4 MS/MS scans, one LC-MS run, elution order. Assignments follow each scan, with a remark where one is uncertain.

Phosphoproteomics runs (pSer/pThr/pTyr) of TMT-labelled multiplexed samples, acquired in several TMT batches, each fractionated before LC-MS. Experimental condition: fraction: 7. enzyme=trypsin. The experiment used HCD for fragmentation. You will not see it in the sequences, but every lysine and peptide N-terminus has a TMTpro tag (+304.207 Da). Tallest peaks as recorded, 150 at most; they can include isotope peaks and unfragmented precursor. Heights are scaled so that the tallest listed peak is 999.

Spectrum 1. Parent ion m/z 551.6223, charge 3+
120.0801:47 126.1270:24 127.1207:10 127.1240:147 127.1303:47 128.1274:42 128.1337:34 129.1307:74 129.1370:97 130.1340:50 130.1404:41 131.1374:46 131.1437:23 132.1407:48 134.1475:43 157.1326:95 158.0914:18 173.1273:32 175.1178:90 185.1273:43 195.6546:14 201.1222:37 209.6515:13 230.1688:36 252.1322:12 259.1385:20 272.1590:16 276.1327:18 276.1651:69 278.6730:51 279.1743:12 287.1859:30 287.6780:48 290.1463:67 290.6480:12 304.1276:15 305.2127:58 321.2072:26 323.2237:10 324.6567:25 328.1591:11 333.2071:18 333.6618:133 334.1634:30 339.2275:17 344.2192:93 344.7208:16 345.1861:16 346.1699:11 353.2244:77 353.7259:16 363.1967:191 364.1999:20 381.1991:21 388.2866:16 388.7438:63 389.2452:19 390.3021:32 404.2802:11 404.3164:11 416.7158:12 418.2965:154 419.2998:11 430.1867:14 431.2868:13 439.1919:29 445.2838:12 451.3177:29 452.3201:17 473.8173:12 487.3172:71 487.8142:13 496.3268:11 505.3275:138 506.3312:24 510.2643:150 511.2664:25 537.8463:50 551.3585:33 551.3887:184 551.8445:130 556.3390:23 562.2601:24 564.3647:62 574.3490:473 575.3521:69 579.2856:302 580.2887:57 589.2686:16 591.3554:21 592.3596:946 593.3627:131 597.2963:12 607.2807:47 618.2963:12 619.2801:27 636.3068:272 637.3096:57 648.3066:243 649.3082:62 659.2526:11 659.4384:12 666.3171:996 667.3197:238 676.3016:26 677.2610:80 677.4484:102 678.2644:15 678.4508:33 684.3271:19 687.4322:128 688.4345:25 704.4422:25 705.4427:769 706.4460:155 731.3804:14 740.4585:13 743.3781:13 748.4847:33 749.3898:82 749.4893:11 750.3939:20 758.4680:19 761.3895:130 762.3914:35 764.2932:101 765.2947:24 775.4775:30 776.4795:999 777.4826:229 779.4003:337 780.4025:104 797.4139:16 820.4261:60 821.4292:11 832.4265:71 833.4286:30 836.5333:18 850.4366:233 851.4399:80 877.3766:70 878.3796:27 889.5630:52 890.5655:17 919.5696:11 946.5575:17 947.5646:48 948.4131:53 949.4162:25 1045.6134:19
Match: LSSLALSS[Phospho]FSTR [99%]
Chemical formula: C63[13C]7H119N16[15N]2O25P
Backbone bonds with an ion: 11 of 11
Peaks accounted for:
  175.1178 y1 +R
  276.1651 y2 +T
  363.1967 y3 +S
  510.2643 y4 +F
  677.2610 y5 +S[Phospho]
  764.2932 y6 +S
  877.3766 y7 +L
  439.1919 y7²⁺
  948.4131 y8 +A
  418.2965 b1 +L
  505.3275 b2 +S
  592.3596 b3 +S
  705.4427 b4 +L
  776.4795 b5 +A
  889.5630 b6 +L
  158.0914 y1-NH3
  259.1385 y2-NH3
  345.1861 y3-H2O
  346.1699 y3-NH3
  579.2856 y5-H3PO4
  659.2526 y5-H2O
  290.1463 y5-H3PO4²⁺
  666.3171 y6-H3PO4
  333.6618 y6-H3PO4²⁺
  779.4003 y7-H3PO4
  430.1867 y7-H2O²⁺
  850.4366 y8-H3PO4
  487.3172 b2-H2O
  574.3490 b3-H2O
  687.4322 b4-H2O
  758.4680 b5-H2O
  1045.6134 b8-H3PO4
  390.3021 a1
  564.3647 a3
  677.4484 a4
  748.4847 a5
  157.1326 internal LA-CO
  173.1273 internal SL-CO
  185.1273 internal LA
  201.1222 internal SL
  272.1590 internal SLA
  120.0801 imm(F)
  305.2127 tag ion
  126.1270 reporter ion
  127.1207 reporter ion
  127.1240 reporter ion
  127.1303 reporter ion
  128.1274 reporter ion
  128.1337 reporter ion
  129.1307 reporter ion
  129.1370 reporter ion
  130.1340 reporter ion
  130.1404 reporter ion
  131.1374 reporter ion
  131.1437 reporter ion
  132.1407 reporter ion
  134.1475 reporter ion
  290.6480 y5-H3PO4²⁺+i
  334.1634 y6-H3PO4²⁺+i
  364.1999 y3+i
  419.2998 b1+i
  506.3312 b2+i
  511.2664 y4+i
  575.3521 b3-H2O+i
  580.2887 y5-H3PO4+i
  593.3627 b3+i
  667.3197 y6-H3PO4+i
  678.2644 y5+i
  678.4508 a4+i
  688.4345 b4-H2O+i
  706.4460 b4+i
  749.4893 a5+i
  765.2947 y6+i
  777.4826 b5+i
  780.4025 y7-H3PO4+i
  851.4399 y8-H3PO4+i
  878.3796 y7+i
  890.5655 b6+i
  949.4162 y8+i

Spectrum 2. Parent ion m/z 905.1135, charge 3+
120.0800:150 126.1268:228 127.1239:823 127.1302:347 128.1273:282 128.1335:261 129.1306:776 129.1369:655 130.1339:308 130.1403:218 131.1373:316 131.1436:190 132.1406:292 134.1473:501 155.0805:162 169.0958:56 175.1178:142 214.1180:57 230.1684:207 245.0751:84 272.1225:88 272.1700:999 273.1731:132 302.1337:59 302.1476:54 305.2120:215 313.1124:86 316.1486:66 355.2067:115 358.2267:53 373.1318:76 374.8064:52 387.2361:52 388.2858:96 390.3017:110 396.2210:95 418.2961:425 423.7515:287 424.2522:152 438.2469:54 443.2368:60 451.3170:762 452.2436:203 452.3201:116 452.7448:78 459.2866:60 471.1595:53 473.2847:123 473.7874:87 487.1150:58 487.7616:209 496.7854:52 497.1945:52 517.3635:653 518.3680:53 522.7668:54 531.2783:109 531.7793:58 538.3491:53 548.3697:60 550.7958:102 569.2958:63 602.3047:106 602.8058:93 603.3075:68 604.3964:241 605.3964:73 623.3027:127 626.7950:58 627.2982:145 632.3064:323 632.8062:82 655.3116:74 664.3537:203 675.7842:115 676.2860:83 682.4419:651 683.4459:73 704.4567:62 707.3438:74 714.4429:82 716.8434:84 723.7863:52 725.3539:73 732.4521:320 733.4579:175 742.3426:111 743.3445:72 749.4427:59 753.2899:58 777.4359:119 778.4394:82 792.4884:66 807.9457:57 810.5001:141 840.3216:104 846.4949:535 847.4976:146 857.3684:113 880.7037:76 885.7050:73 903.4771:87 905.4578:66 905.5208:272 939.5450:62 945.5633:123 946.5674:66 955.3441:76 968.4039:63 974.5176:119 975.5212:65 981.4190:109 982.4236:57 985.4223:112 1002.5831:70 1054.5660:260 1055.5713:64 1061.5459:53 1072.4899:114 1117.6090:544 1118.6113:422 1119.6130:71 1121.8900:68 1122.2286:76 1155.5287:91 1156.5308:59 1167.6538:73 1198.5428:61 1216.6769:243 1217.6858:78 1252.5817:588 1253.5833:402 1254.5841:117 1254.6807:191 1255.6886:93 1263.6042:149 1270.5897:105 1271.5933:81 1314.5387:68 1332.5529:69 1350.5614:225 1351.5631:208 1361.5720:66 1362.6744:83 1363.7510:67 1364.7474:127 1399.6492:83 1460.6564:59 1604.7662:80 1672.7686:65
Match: IVSQNVGDVFPGIQDSGQDT[Phospho]PR [90%]
Chemical formula: C107[13C]7H183N30[15N]2O42P
Backbone bonds with an ion: 15 of 21
Peaks accounted for:
  175.1178 y1 +R
  272.1700 y2 +P
  753.2899 y6
  840.3216 y7 +S
  955.3441 y8 +D
  1350.5614 y12
  675.7842 y12²⁺
  418.2961 b1 +I
  517.3635 b2 +V
  604.3964 b3 +S
  732.4521 b4 +Q
  846.4949 b5 +N
  945.5633 b6 +V
  1002.5831 b7 +G
  1117.6090 b8 +D
  1216.6769 b9 +V
  1363.7510 b10 +F
  355.2067 y3-H3PO4
  655.3116 y6-H3PO4
  742.3426 y7-H3PO4
  857.3684 y8-H3PO4
  985.4223 y9-H3PO4
  1155.5287 y11-H3PO4
  1252.5817 y12-H3PO4
  1332.5529 y12-H2O
  626.7950 y12-H3PO4²⁺
  1399.6492 y13-H3PO4
  714.4429 b4-H2O
  390.3017 a1
  704.4567 a4
  155.0805 internal PG
  214.1180 internal NV
  272.1225 internal VGD
  302.1476 internal FPG
  396.2210 internal PGIQ
  120.0800 imm(F)
  305.2120 tag ion
  126.1268 reporter ion
  127.1239 reporter ion
  127.1302 reporter ion
  128.1273 reporter ion
  128.1335 reporter ion
  129.1306 reporter ion
  129.1369 reporter ion
  130.1339 reporter ion
  130.1403 reporter ion
  131.1373 reporter ion
  131.1436 reporter ion
  132.1406 reporter ion
  134.1473 reporter ion
  273.1731 y2+i
  518.3680 b2+i
  605.3964 b3+i
  676.2860 y12²⁺+i
  733.4579 b4+i
  743.3445 y7-H3PO4+i
  847.4976 b5+i
  946.5674 b6+i
  1118.6113 b8+i
  1119.6130 b8+2i
  1156.5308 y11-H3PO4+i
  1217.6858 b9+i
  1253.5833 y12-H3PO4+i
  1254.5841 y12-H3PO4+2i
  1351.5631 y12+i

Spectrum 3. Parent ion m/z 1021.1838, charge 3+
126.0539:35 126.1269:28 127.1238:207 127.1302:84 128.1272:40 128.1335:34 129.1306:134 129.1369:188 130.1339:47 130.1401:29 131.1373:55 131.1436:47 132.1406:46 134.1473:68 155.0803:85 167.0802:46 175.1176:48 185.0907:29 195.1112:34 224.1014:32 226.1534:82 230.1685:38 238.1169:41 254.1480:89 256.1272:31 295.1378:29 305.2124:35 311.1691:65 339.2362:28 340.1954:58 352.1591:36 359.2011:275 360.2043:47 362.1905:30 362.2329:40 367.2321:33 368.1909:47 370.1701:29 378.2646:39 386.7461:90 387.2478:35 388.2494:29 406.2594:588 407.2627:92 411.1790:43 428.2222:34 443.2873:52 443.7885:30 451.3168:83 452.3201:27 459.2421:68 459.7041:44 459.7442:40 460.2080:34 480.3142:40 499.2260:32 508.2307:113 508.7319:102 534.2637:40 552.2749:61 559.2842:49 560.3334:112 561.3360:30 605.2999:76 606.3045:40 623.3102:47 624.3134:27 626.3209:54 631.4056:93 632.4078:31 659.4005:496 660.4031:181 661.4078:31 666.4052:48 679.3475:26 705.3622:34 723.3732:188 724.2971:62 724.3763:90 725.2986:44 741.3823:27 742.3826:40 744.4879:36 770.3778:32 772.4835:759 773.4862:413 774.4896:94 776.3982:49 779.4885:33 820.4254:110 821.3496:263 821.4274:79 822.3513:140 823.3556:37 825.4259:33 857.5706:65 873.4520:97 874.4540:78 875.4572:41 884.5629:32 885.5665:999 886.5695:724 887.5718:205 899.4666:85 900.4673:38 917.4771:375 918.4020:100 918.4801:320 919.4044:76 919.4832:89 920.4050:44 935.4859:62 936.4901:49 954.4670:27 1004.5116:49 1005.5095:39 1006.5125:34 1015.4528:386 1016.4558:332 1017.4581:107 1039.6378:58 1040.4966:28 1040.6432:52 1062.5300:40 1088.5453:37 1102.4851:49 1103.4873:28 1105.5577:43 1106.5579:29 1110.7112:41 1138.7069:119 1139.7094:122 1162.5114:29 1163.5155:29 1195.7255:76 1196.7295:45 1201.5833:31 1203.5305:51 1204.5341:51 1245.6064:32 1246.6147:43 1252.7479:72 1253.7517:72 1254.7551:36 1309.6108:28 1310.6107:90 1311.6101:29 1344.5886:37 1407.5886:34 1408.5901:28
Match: TPGVLLPGVGGPSAFGM[Oxidation]TSPPPPTS[Phospho]PSR [95%]
Chemical formula: C127[13C]7H215N32[15N]2O43PS
Backbone bonds with an ion: 18 of 27
Peaks accounted for:
  175.1176 y1 +R
  359.2011 y3 +PS
  724.2971 y6 +PTS[Phospho]
  821.3496 y7 +P
  411.1790 y7²⁺
  918.4020 y8 +P
  459.7041 y8²⁺
  1015.4528 y9 +P
  508.2307 y9²⁺
  1102.4851 y10 +S
  1203.5305 y11 +T
  1407.5886 y13 +GM[Oxidation]
  406.2594 b1 +T
  560.3334 b3 +PG
  659.4005 b4 +V
  772.4835 b5 +L
  885.5665 b6 +L
  1039.6378 b8 +PG
  1138.7069 b9 +V
  1195.7255 b10 +G
  1252.7479 b11 +G
  428.2222 y4-H3PO4
  626.3209 y6-H3PO4
  723.3732 y7-H3PO4
  362.1905 y7-H3PO4²⁺
  820.4254 y8-H3PO4
  917.4771 y9-H3PO4
  459.2421 y9-H3PO4²⁺
  499.2260 y9-H2O²⁺
  1004.5116 y10-H3PO4
  1105.5577 y11-H3PO4
  1309.6108 y13-H3PO4
  378.2646 a1
  631.4056 a4
  744.4879 a5
  857.5706 a6
  1110.7112 a9
  155.0803 internal PG
  167.0802 internal PS-H2O
  185.0907 internal PS
  195.1112 internal PP
  238.1169 internal PSA-H2O
  254.1480 internal PGV
  256.1272 internal PSA
  311.1691 internal PGVG
  367.2321 internal PGVL
  368.1909 internal PGVGG
  480.3142 internal PGVLL
  305.2124 tag ion
  126.1269 reporter ion
  127.1238 reporter ion
  127.1302 reporter ion
  128.1272 reporter ion
  128.1335 reporter ion
  129.1306 reporter ion
  129.1369 reporter ion
  130.1339 reporter ion
  130.1401 reporter ion
  131.1373 reporter ion
  131.1436 reporter ion
  132.1406 reporter ion
  134.1473 reporter ion
  360.2043 y3+i
  407.2627 b1+i
  459.7442 y9-H3PO4²⁺+i
  460.2080 y8²⁺+i
  508.7319 y9²⁺+i
  561.3360 b3+i
  632.4078 a4+i
  660.4031 b4+i
  661.4078 b4+2i
  724.3763 y7-H3PO4+i
  725.2986 y6+i
  773.4862 b5+i
  774.4896 b5+2i
  821.4274 y8-H3PO4+i
  822.3513 y7+i
  823.3556 y7+2i
  886.5695 b6+i
  887.5718 b6+2i
  918.4801 y9-H3PO4+i
  919.4044 y8+i
  919.4832 y9-H3PO4+2i
  920.4050 y8+2i
  1005.5095 y10-H3PO4+i
  1006.5125 y10-H3PO4+2i
  1016.4558 y9+i
  1017.4581 y9+2i
  1040.6432 b8+i
  1103.4873 y10+i
  1106.5579 y11-H3PO4+i
  1139.7094 b9+i
  1196.7295 b10+i
  1204.5341 y11+i
  1253.7517 b11+i
  1254.7551 b11+2i
  1408.5901 y13+i

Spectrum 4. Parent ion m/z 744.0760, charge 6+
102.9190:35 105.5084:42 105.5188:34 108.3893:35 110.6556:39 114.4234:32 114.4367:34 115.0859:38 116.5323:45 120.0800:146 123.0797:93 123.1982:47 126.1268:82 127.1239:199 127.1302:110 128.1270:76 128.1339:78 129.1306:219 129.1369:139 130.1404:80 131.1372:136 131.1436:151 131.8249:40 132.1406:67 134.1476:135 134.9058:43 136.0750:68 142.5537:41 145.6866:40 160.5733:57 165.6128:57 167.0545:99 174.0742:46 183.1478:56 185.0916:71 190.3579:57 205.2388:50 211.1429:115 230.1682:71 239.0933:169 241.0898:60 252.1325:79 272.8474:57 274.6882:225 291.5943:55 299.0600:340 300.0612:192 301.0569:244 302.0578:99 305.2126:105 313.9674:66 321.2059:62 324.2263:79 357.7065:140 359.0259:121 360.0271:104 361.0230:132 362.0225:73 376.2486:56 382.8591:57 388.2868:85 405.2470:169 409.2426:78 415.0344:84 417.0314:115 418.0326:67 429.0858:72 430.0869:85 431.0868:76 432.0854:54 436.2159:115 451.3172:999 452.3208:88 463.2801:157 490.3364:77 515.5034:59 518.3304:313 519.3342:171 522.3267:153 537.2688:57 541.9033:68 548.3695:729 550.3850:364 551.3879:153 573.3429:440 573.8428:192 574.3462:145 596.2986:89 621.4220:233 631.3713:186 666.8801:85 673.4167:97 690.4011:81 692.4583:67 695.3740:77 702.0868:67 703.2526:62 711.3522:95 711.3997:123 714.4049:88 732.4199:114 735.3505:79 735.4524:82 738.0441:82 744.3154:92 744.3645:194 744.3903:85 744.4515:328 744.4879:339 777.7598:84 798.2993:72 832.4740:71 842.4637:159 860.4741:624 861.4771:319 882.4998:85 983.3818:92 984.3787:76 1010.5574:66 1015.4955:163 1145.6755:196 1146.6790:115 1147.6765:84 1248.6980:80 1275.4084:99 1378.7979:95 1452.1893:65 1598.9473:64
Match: ASPATQPPPLLPPST[Phospho]PGPDATVVGSAPTPLLPPSATAAVK via the M+2 peak [30%]; ASPATQPPPLLPPSTPGPDATVVGSAPT[Phospho]PLLPPSATAAVK via the M+2 peak [25%]; ASPATQPPPLLPPS[Phospho]TPGPDATVVGSAPTPLLPPSATAAVK via the M+2 peak [15%]; ASPATQPPPLLPPSTPGPDATVVGS[Phospho]APTPLLPPSATAAVK via the M+2 peak [10%]
Same sequence; the site is what is uncertain.
Peaks accounted for under the best match:
  451.3172 y1 +K
  550.3850 y2 +V
  621.4220 y3 +A
  692.4583 y4 +A
  1145.6755 y9
  573.3429 y9²⁺
  376.2486 b1 +A
  463.2801 b2 +S
  631.3713 b4 +PA
  732.4199 b5 +T
  860.4741 b6 +Q
  714.4049 b5-H2O
  842.4637 b6-H2O
  832.4740 a6
  252.1325 internal PGP
  324.2263 internal PLL
  405.2470 internal PPPL
  409.2426 internal PTPL
  518.3304 internal PPPLL
  522.3267 internal PTPLL
  305.2126 tag ion
  126.1268 reporter ion
  127.1239 reporter ion
  127.1302 reporter ion
  128.1270 reporter ion
  128.1339 reporter ion
  129.1306 reporter ion
  129.1369 reporter ion
  130.1404 reporter ion
  131.1372 reporter ion
  131.1436 reporter ion
  132.1406 reporter ion
  134.1476 reporter ion
  452.3208 y1+i
  519.3342 internal PPPLL+i
  551.3879 y2+i
  573.8428 y9²⁺+i
  574.3462 y9²⁺+2i
  861.4771 b6+i
  1146.6790 y9+i
  1147.6765 y9+2i